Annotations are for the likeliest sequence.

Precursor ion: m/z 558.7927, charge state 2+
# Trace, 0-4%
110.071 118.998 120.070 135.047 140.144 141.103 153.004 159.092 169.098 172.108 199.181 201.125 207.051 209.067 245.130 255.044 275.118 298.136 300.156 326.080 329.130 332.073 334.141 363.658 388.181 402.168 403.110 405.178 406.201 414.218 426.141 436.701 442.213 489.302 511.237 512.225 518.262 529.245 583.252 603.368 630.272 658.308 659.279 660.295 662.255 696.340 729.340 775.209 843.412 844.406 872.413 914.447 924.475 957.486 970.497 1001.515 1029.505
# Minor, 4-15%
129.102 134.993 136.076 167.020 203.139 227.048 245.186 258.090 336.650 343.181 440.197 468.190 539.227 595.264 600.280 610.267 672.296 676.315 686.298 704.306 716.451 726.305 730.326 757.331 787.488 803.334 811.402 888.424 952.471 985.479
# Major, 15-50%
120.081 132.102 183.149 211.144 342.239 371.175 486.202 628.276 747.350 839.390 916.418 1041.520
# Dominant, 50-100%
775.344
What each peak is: y1+ (132.102), y2+ (245.186), y3+ (342.239), y4+ (489.302), b2+ (169.098), b4+ (329.130), b5+ (442.213), b7+ (628.276), b8+ (775.344), b10+ (985.479), b6-H2O+ (539.227), b7-H2O+ (610.267), b8-H2O+ (757.331), a2+ (141.103), a5+ (414.218), a7+ (600.280), a8+ (747.350), a10+ (957.486), PGC internal (258.090), LDA internal (300.156), DAF internal (334.141), PGCL internal (371.175), PGCLD internal (486.202), F immonium (120.081)
Peptide candidates: {"APGCLDAFPLL": 0.98}
Explained intensity: 48%; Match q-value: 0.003; Protein's organism: Homo sapiens; Order not fixed by the main ion series: A1-P2, G3-C4, D6-A7

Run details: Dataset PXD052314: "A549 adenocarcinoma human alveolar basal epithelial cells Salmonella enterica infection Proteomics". Organisms in this study: Escherichia coli and Homo sapiens. Conditions of this sample: strain: A549; material: cells. Digestion enzyme: none used. Note that the data were acquired on Orbitrap Exploris 480 with HCD fragmentation.